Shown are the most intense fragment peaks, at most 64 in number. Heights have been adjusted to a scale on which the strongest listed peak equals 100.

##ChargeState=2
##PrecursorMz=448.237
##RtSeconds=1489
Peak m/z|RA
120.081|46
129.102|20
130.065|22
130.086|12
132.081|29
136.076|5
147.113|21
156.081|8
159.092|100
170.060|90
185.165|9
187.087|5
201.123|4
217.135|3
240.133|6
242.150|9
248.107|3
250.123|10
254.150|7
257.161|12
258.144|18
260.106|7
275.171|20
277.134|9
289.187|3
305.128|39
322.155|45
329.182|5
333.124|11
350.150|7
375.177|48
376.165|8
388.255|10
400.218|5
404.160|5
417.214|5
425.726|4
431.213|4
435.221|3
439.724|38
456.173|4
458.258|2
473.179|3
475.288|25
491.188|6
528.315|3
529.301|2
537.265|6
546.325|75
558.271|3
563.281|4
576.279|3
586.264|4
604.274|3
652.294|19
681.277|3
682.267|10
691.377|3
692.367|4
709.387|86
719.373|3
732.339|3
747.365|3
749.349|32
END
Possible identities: {"WYASLQK": "99%"}
Elemental formula: C43H62N10O11 | Intensity explained: 52% | Bonds covered: 6 of 6 | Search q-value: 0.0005 | Protein: Translocator protein (Tspo, P16257) | Order not fixed by the main ion series: none
Peaks accounted for: y1-H2O 129.102, y1-NH3 130.086, Imm-Y 136.076, y1 147.113, Imm-W 159.092, internal-SL 201.123, internal-LQ 242.150, y2-H2O 257.161, y2-NH3 258.144, y2 275.171, a2 322.155, internal-SLQ 329.182, b2 350.150, y3 388.255, internal-ASLQ 400.218, internal-YASL 435.221, prec-NH3²⁺ 439.724, y4-NH3 458.258, y4 475.288, y5-H2O 528.315, y5-NH3 529.301, y5 546.325, y6-H2O 691.377, y6-NH3 692.367, y6 709.387, b6-NH3 732.339

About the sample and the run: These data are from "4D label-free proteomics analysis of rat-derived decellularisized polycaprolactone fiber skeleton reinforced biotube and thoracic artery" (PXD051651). This one is from Rattus norvegicus. Decellularized scaffolds trypsin-digested; peptides separated on EASY-nLC 1000 nano-UHPLC, NSI ionization, analysed label-free (4D) on Orbitrap Exploris 480. Experimental condition: material: decellularized polycaprolactone fiber reinforced biotube. Digest: trypsin. The peptide ions were fragmented by HCD.